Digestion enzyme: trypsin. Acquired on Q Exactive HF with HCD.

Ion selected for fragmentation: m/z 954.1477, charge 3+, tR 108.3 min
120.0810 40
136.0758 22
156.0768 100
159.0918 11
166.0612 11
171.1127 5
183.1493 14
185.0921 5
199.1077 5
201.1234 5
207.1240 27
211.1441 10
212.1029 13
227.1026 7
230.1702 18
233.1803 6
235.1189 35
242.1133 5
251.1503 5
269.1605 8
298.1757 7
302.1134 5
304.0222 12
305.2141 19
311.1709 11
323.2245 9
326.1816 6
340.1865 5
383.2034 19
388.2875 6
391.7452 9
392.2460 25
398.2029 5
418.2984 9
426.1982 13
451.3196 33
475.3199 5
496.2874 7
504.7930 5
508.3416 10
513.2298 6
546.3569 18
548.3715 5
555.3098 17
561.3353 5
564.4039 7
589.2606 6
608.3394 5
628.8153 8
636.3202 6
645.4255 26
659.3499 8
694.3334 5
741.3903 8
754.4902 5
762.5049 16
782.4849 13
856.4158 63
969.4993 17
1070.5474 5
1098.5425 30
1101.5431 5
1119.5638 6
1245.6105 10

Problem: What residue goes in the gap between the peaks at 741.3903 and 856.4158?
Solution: A difference of 115.0255 is observed; it matches aspartate (D), residue mass 115.0269.

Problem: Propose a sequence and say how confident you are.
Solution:
1. (tmtpro)-SYWDLEFPHPISPNVDYIGGLH | confident

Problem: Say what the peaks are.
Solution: 120.0810 -> immonium F, 136.0758 -> immonium Y, 156.0768 -> y1, 159.0918 -> immonium W, 171.1127 -> IG internal, 183.1493 -> PI-CO internal, 185.0921 -> SP internal, 201.1234 -> IS internal, 207.1240 -> PH-CO internal, 211.1441 -> PI internal, 212.1029 -> PN internal, 235.1189 -> PH internal, 251.1503 -> y2-H2O, 269.1605 -> y2, 298.1757 -> PIS internal, 302.1134 -> WD internal, 305.2141 -> intact tag, 311.1709 -> PNV internal, 326.1816 -> y3, 383.2034 -> y4, 392.2460 -> b1, 398.2029 -> SPNV internal, 426.1982 -> PNVD internal, 496.2874 -> y5, 555.3098 -> b2, 589.2606 -> PNVDY internal, 608.3394 -> PISPNV internal, 659.3499 -> y6, 741.3903 -> b3, 856.4158 -> b4, 969.4993 -> b5, 1070.5474 -> a6, 1098.5425 -> b6, 1101.5431 -> b16²⁺, 1245.6105 -> b7

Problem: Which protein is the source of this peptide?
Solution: UDP-glucuronosyltransferase 2B15 (Ugt2b15, P36511), residues 261 to 282 (other genes whose proteins hold it: 1).

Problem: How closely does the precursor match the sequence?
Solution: Error +0.7 ppm vs. calculated m/z 954.1470.